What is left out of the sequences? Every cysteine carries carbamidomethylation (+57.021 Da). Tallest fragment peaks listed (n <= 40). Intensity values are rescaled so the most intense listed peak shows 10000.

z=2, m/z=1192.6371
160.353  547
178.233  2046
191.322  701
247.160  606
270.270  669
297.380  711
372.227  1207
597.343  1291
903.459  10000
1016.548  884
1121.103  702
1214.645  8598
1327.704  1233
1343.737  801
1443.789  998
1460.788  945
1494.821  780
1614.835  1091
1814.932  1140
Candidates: {"IASSIVAQTADIPTLPWSGSELK": 0.60}
Measured neutral mass: 2383.260 Da
Fragment annotation: 903.459: y8, 1016.548: y9, 1214.645: y11, 1327.704: y12, 1614.835: y15

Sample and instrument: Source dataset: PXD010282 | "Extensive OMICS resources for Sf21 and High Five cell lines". The study's record names Spodoptera frugiperda and Trichoplusia ni. Proteins were subjected to digestion with trypsin. The peak lists were processed by MaxQuant, which moves fragments of known charge to their 1+ m/z.